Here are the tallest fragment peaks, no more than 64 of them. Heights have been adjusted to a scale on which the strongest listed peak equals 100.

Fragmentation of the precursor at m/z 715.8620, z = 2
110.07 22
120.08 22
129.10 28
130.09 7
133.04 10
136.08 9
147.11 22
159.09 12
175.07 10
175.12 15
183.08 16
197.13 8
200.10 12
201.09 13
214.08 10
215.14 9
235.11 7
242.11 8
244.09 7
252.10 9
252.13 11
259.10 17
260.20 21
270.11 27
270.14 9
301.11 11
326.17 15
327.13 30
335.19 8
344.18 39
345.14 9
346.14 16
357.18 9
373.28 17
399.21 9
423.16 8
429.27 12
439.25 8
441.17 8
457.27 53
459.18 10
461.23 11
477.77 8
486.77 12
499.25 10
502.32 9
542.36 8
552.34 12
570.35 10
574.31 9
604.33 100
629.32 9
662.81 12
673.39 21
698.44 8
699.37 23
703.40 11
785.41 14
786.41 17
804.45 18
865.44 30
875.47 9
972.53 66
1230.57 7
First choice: [+42.0106]-ASSGNPATVPTASTK, probability 99%
Chemical formula: C59H99N17O24
Bonds covered: 9 of 14
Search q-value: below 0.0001
Protein's organism: Nematostella vectensis
Peak labels:
129.10,y1-H2O
130.09,y1-NH3
147.11,y1
183.08,b2-H2O
201.09,b2
252.13,internal PAT-H2O
259.10,internal SGN
270.11,b3-H2O
270.14,internal PAT
327.13,b4-H2O
335.19,y3
345.14,b4
346.14,internal SSGN
357.18,internal PTAS
441.17,b5-H2O
459.18,b5
477.77,y10-H2O^2
486.77,y10^2
604.33,y6
703.40,y7
804.45,y8
875.47,y9
972.53,y10

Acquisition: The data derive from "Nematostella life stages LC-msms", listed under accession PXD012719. This one is from Nematostella vectensis. Protein digestion was performed with trypsin. Data were collected with HCD fragmentation on Q Exactive.